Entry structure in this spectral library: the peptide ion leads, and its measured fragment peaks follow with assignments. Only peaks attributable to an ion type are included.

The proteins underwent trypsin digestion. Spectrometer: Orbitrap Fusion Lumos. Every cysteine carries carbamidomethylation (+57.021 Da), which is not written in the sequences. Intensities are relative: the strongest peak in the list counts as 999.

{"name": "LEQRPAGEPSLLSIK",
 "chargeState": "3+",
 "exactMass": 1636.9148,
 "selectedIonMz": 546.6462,
 "mass": [101.070, 102.055, 129.102, 130.086, 147.113, 185.092, 215.139, 243.133, 260.196, 285.165, 298.176, 347.229, 411.261, 414.209, 460.314, 498.293, 527.297, 573.396, 660.429, 689.400, 752.403, 757.482, 853.458, 881.447, 1047.521, 1065.538, 1111.645, 1267.740, 1378.778, 1395.793, 1506.825, 1524.835],
 "y": [37, 83, 140, 103, 204, 52, 447, 174, 90, 55, 47, 199, 37, 37, 142, 57, 116, 117, 260, 89, 123, 999, 175, 542, 78, 36, 83, 84, 230, 908, 315, 813],
 "label": ["immonium Q", "immonium E", "y1-H2O", "y1-NH3", "y1", "int PS", "a2", "b2", "y2", "int QR", "int PSL", "y3", "int PSLL", "int EQR", "y4", "int PSLLS", "b4", "y5", "y6", "y13-H2O^2+", "b7", "y7", "a8", "b8", "b10-H2O", "b10", "y11", "y12", "y13-NH3", "y13", "y14-H2O", "y14"]}
ID confidence: confident

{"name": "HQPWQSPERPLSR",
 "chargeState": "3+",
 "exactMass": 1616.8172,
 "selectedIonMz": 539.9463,
 "mass": [110.071, 159.091, 175.119, 248.114, 249.098, 256.143, 266.124, 284.138, 412.199, 472.286, 667.852, 731.881, 837.456, 924.480, 941.517, 1052.558, 1069.570, 1335.685, 1352.704, 1462.751, 1463.739, 1480.763, 1617.818],
 "y": [114, 10, 22, 20, 73, 12, 110, 21, 10, 20, 15, 13, 27, 20, 21, 12, 23, 46, 999, 48, 74, 87, 85],
 "label": ["immonium H", "immonium W", "y1", "b2-H2O", "b2-NH3", "int PW-CO", "b2", "int PW", "int QPW", "y4", "y11-H2O^2+", "y12-H2O^2+", "y7-NH3", "y8-NH3", "y8", "y9-NH3", "y9", "y11-NH3", "y11", "y12-H2O", "y12-NH3", "y12", "p"]}
ID confidence: confident

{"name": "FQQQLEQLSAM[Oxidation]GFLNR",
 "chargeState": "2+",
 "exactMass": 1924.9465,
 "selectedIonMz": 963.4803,
 "mass": [101.071, 120.081, 175.119, 243.133, 257.124, 259.107, 272.136, 276.134, 289.161, 353.181, 371.191, 385.181, 387.165, 402.244, 404.191, 499.252, 515.219, 532.250, 549.316, 606.336, 627.318, 628.305, 645.334, 689.370, 753.375, 760.407, 824.408, 847.440, 911.439, 960.524, 1024.518, 1088.580, 1135.547, 1152.584, 1217.623, 1264.612, 1281.627, 1330.707, 1394.703, 1458.764, 1522.766, 1586.824, 1632.818],
 "y": [150, 711, 194, 74, 457, 204, 78, 778, 186, 238, 123, 88, 153, 170, 319, 109, 80, 177, 73, 405, 64, 90, 117, 222, 139, 301, 200, 973, 583, 579, 327, 698, 80, 289, 999, 93, 447, 753, 231, 315, 80, 180, 82],
 "label": ["immonium Q", "immonium F", "y1", "int LE", "int QQ", "b2-NH3", "y2-NH3", "b2", "y2", "int QLE-H2O", "int QLE", "int QQQ", "b3-NH3", "y3", "b3", "int QQLE", "b4-NH3", "b4", "y4", "y5", "b5-H2O", "b5-NH3", "b5", "y6-CH4SO", "y6", "y7-CH4SO", "y7", "y8-CH4SO", "y8", "y9-CH4SO", "y9", "y10-CH4SO", "y10-NH3", "y10", "y11-CH4SO", "y11-NH3", "y11", "y12-CH4SO", "y12", "y13-CH4SO", "y13", "y14-CH4SO", "y14-H2O"]}
ID confidence: confident